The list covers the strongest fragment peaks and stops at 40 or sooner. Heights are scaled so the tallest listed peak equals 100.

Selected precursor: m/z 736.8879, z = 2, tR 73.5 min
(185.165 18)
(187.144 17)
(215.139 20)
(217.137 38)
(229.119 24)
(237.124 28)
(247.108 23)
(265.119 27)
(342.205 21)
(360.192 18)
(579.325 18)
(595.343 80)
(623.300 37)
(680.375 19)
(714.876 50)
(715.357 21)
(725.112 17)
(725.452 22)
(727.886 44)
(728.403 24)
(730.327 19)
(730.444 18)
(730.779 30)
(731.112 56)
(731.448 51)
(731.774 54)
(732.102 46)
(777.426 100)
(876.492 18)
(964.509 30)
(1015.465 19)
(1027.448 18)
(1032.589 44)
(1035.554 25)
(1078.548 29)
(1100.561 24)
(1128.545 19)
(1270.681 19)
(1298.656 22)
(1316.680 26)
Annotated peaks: no ion series assigned
Candidate peptides: no peptide assigned
Precursor neutral mass: 1471.761 Da

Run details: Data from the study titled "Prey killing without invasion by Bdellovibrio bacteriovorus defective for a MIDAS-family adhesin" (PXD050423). Sample conditions: organism: Escherichia coli prey with Bdellovibrio bacteriovorus predator; strain: B. bacteriovorus HD100 Δbd0875 on E. coli S17-1; material: empty bdelloplasts enriched by Percoll gradient; genotype: predator deletion of bd0875 (MIDAS adhesin). Digest: trypsin. Acquisition details: instrument Q Exactive, fragmentation HCD.